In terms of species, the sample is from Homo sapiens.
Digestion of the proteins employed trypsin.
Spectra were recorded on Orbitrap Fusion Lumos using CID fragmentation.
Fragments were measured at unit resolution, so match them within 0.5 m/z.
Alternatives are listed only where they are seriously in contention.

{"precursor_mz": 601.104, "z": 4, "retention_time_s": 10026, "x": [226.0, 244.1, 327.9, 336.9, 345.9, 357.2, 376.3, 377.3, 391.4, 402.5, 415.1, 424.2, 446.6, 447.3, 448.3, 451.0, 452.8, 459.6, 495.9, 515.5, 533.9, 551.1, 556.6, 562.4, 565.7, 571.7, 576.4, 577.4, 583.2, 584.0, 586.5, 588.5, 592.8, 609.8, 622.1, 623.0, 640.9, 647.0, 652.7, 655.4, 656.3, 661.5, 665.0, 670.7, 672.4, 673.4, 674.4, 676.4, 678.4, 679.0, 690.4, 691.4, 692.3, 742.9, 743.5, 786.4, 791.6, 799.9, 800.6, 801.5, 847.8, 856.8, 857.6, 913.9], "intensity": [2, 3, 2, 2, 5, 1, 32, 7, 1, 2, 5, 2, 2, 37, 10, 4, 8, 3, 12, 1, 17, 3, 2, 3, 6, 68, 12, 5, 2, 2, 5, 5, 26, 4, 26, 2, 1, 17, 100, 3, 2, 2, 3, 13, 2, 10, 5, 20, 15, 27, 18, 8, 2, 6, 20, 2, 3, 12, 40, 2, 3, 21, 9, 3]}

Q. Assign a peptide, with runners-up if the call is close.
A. [TMT6plex]-K[TMT6plex]AEALEAAIENLNEAK[TMT6plex], probability 99%

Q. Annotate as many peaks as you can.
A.
345.9	y4++
376.3	y1+
377.3	y1+ isotope
447.3	y2+
448.3	y2+ isotope
576.4	y3+
577.4	y3+ isotope
586.5	b7++
622.1	b8++
673.4	y4-NH3+
674.4	y4-NH3+ isotope
678.4	b9++
690.4	y4+
691.4	y4+ isotope
742.9	b10++
799.9	b11++
856.8	b12++